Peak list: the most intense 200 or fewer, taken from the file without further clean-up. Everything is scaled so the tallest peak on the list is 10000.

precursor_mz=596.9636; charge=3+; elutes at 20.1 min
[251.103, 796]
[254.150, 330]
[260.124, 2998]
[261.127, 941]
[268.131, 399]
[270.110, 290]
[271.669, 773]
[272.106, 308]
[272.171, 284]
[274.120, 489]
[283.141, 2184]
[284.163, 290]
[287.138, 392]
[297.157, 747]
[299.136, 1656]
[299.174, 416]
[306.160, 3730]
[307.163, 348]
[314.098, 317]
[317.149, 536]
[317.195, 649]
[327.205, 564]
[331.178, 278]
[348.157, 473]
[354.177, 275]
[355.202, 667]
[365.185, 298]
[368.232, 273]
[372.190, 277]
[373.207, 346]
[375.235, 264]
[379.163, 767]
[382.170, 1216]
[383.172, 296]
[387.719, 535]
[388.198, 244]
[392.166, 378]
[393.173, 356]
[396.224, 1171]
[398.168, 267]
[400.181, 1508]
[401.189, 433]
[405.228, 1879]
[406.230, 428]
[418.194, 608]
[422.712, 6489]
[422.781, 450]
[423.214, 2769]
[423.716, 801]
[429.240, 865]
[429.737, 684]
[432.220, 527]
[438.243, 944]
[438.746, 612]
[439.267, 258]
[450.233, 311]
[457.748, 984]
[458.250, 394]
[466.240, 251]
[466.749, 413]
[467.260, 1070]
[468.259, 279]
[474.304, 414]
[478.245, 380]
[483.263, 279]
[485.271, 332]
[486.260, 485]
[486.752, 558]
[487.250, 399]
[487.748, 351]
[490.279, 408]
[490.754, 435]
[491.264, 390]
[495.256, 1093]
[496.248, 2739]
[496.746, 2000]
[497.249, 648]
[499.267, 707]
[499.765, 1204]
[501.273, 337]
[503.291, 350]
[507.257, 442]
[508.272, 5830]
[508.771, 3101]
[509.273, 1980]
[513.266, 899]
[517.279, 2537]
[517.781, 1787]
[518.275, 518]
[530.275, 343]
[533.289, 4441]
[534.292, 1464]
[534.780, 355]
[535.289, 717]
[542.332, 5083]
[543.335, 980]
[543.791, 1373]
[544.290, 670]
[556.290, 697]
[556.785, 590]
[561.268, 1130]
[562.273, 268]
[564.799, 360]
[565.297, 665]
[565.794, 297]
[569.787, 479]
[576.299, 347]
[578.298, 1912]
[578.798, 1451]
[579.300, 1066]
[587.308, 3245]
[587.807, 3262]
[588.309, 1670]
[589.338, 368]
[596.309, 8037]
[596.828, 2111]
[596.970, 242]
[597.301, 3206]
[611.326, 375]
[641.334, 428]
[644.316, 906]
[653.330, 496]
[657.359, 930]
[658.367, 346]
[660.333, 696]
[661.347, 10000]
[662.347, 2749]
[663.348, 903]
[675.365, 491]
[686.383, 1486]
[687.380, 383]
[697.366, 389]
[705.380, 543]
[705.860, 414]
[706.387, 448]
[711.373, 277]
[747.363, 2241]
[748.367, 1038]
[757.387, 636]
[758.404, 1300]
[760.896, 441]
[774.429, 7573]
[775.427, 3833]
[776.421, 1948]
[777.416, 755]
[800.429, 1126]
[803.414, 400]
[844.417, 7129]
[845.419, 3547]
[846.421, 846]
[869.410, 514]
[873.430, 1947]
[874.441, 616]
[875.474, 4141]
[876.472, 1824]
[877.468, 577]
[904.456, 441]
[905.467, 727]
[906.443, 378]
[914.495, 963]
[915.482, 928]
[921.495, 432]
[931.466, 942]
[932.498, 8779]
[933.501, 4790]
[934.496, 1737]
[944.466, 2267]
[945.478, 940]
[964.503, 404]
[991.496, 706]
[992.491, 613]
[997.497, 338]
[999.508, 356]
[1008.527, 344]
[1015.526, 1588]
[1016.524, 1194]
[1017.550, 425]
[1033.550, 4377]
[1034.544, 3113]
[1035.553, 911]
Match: SYQPGQLAADTDPAQVK
Conf.: 90%
Other candidates: none in contention
Formula: C77H121N21O28 | Monoisotopic mass: 1787.8690 Da | Explained intensity: 8% | Cleavages seen: 8 of 16 | Protein: Uncharacterized protein (MXAN_5749, Q1D0D7) | Protein positions: 167-183 | Precursor neutral mass: 1787.869 Da | Order taken from the database: S1-Y2, P4-Q6, L7-A8, P13-K17
Ion assignments:
- y5, 542.33
- y5++, 271.67
- y6, 657.36
- y7, 758.40
- y8, 873.43
- y9, 944.47
- y11++, 564.80
- y14++, 705.86
- b2, 251.10
- b3, 379.16
- y10-H2O, 997.50
- y11-NH3++, 556.29
- y15-H2O++, 760.90
- y5++ iso1, 272.17
- y5 iso1, 543.34
- y6 iso1, 658.37
- y8 iso1, 874.44
- y9 iso1, 945.48
Probable co-eluting peptide: SATGTLQQVMR (2+, m/z 596.31): b3 260.12, y2 306.16, y3 405.23, b5 418.19, y4 533.29, y5 661.35, y6 774.43, y7 875.47, y8 932.50, y9 1033.55

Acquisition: Taxonomy: Myxococcus xanthus DK 1622. Sample conditions: strain: DK1622 background; material: cells. The proteins had been digested by trypsin. Acquisition: HCD on Orbitrap Exploris 480.